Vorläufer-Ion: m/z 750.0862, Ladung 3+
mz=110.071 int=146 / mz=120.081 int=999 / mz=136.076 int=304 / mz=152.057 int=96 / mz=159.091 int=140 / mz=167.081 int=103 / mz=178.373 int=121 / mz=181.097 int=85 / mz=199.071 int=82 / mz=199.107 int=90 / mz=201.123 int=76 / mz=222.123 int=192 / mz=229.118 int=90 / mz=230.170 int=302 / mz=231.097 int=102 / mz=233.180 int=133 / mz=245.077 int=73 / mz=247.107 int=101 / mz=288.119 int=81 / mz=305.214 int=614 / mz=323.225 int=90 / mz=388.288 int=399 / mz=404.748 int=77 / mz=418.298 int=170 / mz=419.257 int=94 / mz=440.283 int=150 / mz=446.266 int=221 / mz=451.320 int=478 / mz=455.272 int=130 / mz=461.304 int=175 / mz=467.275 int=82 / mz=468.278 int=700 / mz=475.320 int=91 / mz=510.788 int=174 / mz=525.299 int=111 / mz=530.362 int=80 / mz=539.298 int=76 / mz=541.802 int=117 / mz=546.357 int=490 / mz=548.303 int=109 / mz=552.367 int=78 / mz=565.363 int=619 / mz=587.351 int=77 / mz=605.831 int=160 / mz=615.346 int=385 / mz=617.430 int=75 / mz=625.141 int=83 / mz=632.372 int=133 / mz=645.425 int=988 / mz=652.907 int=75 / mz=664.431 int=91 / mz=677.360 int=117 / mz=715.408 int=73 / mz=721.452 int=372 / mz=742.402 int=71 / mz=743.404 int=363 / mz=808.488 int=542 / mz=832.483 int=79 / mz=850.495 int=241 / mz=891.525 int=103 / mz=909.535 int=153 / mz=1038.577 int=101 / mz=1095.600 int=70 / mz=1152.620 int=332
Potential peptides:
1. (+304.21)-LGAVYTEGGFVEGVNK(+304.21), 0.99
PTMs: a TMTpro tag on the N-terminus and a TMTpro tag on K16 | Formula: C90[13C]14H164N20[15N]4O30 | Theoretical neutral mass: 2247.2396 Da | Precursor error: -1.3 ppm | Intensity explained: 54% | Source protein: Bile salt-activated lipase (Cel, Q64285) | Position in protein: 23-38 | Protein's organism: Mus musculus
Fragment matches:
immonium F	120.081
immonium Y	136.076
internal-VE-CO	201.123
internal-VE	229.118
internal-TE	231.097
internal-TEG	288.119
cleaved tag	305.214
b1	418.298
y1	451.320
b2	475.320
b3	546.357
y2	565.363
a4	617.430
b4	645.425
y3	664.431
y4	721.452
b5	808.488
y5-H2O	832.483
y5	850.495
b6-H2O	891.525
b6	909.535
b7	1038.577
b8	1095.600
b9	1152.620

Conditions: Taxon: Mus musculus. Conditions of this sample: material: pancreas tissue; extract: phosphopeptide enrichment (Fe-NTA). The protease here was trypsin. The spectra come from Orbitrap Fusion Lumos, and fragmentation was by HCD.